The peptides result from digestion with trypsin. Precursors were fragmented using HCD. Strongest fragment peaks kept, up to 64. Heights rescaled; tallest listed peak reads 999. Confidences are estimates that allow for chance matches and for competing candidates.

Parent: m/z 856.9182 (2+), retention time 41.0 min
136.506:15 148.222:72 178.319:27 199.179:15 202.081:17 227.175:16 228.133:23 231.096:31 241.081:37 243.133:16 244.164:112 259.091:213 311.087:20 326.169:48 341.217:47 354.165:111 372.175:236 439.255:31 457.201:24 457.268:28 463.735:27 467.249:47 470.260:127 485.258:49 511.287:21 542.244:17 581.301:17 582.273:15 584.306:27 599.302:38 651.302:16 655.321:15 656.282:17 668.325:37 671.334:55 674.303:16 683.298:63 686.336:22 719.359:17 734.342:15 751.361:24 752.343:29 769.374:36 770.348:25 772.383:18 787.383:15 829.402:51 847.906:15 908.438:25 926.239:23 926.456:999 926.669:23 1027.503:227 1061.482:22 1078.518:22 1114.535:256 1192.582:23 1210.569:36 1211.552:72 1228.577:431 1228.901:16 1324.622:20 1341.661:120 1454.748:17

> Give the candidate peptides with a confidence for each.
EELLNSTPGTSNPEPK (0.99)

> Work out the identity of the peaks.
199.179 [LL-CO internal], 202.081 [NS internal], 227.175 [LL internal], 228.133 [LN internal], 231.096 [a_2], 241.081 [b_2-H2O], 243.133 [EL internal], 244.164 [y_2], 259.091 [b_2], 341.217 [LLN internal], 354.165 [b_3-H2O], 372.175 [b_3], 457.201 [PGTSN internal], 457.268 [a_4], 463.735 [y_9++], 467.249 [b_4-H2O], 470.260 [y_4], 485.258 [b_4], 582.273 [b_5-NH3], 584.306 [y_5], 599.302 [b_5], 668.325 [b_6-H2O], 671.334 [y_6], 686.336 [b_6], 719.359 [y_14-NH3++], 769.374 [b_7-H2O], 770.348 [b_7-NH3], 772.383 [y_7], 787.383 [b_7], 829.402 [y_8], 847.906 [parent-H2O++], 908.438 [y_9-H2O], 926.456 [y_9], 1027.503 [y_10], 1114.535 [y_11], 1210.569 [y_12-H2O], 1211.552 [y_12-NH3], 1228.577 [y_12], 1341.661 [y_13], 1454.748 [y_14]